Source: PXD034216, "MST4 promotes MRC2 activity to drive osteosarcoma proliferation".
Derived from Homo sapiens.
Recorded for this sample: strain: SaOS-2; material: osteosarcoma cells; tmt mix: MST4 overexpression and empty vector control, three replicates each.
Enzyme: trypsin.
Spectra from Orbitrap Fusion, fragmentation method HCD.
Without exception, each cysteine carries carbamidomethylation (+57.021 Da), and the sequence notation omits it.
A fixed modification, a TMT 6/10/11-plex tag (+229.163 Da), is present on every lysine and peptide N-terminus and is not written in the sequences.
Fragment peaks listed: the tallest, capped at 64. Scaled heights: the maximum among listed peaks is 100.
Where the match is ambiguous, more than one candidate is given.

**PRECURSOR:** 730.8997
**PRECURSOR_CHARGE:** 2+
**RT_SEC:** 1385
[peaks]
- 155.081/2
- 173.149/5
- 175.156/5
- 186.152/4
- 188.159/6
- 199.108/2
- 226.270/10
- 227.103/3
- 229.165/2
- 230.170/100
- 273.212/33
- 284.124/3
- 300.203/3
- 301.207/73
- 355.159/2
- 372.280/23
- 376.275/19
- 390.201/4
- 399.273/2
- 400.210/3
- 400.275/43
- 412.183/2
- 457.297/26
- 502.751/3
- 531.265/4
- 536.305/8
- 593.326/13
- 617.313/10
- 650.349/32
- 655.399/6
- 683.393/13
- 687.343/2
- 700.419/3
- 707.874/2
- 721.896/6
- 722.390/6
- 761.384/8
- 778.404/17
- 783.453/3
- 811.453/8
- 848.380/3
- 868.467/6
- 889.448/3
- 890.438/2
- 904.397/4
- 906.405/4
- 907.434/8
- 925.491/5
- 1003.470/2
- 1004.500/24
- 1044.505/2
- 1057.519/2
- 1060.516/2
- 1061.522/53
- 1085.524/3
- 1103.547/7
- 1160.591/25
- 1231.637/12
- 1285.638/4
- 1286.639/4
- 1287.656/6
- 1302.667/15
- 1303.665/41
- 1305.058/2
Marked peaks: y1 +K = 376.275, y2 +C = 536.305, y3 +G = 593.326, y4 +G = 650.349, y5 +Q = 778.404, y7 +PE = 1004.500, y7(2+) = 502.751, y8 +G = 1061.522, y8(2+) = 531.265, y9 +V = 1160.591, b1 +A = 301.207, b2 +V = 400.275, b3 +G = 457.297, b5 +PE = 683.393, b6 +Q = 811.453, b7 +G = 868.467, b8 +G = 925.491, b9 +C = 1085.524, y5-17 = 761.384, y8-17 = 1044.505, a1 = 273.212, a2 = 372.280, a5 = 655.399, a6 = 783.453, precursor-18(2+) = 721.896, precursor-17(2+) = 722.390, internal-GP = 155.081, internal-PE-28 = 199.108, internal-PE = 227.103, internal-GPE = 284.124, internal-PEQ = 355.159, internal-GPEQ = 412.183, cleaved tag = 230.170
Best match: AVGPEQGGCK - 0.99
Modifications: only the fixed ones; Elemental formula: C56[13C]8H107N15[15N]2O19S; Calculated monoisotopic mass: 1459.7859 Da; Precursor error: -0.7 ppm; Intensity explained: 76%; Backbone bonds with an ion: 8 of 9; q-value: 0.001; Source protein: Cation-independent mannose-6-phosphate receptor (IGF2R, P11717); Location: 1842-1851; Neutral mass: 1459.785 Da; Peptide ends: one end was not made by the enzyme; Residues whose order the peaks leave open: P4-E5